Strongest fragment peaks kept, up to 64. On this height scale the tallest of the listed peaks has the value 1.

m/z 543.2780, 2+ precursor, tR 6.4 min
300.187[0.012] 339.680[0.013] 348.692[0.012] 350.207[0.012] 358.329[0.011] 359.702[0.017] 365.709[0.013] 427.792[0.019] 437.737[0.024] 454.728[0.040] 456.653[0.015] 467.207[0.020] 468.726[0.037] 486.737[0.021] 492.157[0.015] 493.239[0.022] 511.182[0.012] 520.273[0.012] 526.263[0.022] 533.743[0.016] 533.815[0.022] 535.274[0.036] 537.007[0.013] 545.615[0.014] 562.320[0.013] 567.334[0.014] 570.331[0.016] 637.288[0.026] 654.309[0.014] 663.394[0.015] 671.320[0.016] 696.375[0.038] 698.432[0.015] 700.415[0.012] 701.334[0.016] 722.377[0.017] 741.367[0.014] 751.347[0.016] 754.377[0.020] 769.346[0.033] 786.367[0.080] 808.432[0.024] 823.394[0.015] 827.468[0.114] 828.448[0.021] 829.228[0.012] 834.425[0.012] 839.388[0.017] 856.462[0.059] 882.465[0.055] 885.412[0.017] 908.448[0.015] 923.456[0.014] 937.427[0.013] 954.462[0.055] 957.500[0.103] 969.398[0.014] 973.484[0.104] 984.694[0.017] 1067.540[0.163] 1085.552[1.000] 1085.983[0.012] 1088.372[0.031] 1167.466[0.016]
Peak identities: 1085.55: p | 827.47: y7 | 786.37: b6 | 954.46: b8 | 468.73: b8-H2O 2+ | 769.35: b6-NH3 | 570.33: y5 | 698.43: y6 | 654.31: b5-H2O | 937.43: b8-NH3 | 300.19: y3
Ranked matches:
#1 EEEKRNPAL (fairly high)
Modifications: none | Chemical formula: C45H76N14O17 | Share of listed intensity explained: 51% | Cleavages seen: 5 of 8 | Source protein: Lysophosphatidylcholine acyltransferase 1 (LPCAT1, Q8NF37) | Organism: Homo sapiens

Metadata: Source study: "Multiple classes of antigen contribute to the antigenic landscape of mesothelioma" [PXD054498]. Species of origin: Homo sapiens. The samples were not digested with a protease. Recorded on Bruker Daltonics timsTOF series.